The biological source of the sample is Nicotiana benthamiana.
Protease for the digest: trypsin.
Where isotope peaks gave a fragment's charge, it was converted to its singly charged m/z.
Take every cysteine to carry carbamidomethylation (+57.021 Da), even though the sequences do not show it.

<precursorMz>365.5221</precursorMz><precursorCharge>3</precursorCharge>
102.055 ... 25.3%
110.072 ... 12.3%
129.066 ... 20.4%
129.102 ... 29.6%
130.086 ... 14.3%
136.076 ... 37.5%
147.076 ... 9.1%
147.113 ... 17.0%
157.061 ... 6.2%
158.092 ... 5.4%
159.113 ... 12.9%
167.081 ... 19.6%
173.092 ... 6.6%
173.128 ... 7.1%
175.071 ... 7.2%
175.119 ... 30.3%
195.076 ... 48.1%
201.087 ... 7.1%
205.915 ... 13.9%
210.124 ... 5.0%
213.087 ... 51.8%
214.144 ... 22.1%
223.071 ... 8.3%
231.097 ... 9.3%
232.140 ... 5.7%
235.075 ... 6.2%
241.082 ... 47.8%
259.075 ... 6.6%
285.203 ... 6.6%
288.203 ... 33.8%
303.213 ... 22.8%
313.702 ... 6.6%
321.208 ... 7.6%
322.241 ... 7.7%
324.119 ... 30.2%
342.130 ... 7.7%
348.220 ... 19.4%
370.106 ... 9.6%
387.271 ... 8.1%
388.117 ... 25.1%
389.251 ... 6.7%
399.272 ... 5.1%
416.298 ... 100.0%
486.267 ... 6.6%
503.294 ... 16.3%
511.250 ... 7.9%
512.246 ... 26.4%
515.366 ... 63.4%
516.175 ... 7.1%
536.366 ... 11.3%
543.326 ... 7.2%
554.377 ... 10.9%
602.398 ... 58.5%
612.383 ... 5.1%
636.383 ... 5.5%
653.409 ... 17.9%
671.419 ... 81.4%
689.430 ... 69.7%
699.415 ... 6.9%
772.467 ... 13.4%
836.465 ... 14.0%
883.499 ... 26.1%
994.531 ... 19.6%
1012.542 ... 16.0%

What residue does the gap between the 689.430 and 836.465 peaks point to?
The gap equals 147.035 and corresponds to methionine (M) with oxidation, which has a residue mass of 147.035.

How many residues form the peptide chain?
9 residues in total.

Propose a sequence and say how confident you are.
EEM(+15.99)SSVLRK (confident)

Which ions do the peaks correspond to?
147.113 y1 | 303.213 y2 | 416.298 y3 | 515.366 y4 | 602.398 y5 | 689.430 y6 | 836.465 y7 | 129.102 y1-H2O | 130.086 y1-NH3 | 285.203 y2-H2O | 399.272 y3-NH3 | 671.419 y6-H2O | 772.467 y7-CH4SO | 241.082 b2-H2O | 342.130 b3-CH4SO | 388.117 b3-H2O | 102.055 a1 | 231.097 a2 | 147.076 int(SS-CO) | 157.061 int(SS-H2O) | 175.071 int(SS) | 235.075 int(M(+15.99)S)

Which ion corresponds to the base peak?
m/z 416.298 is identified as y3, representing the last 3 residues (LRK), charge 1+.

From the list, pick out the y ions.
y1, y2, y3, y4, y5, y6 and y7.

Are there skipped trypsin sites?
Missed cleavages: 1; C-terminal to R8.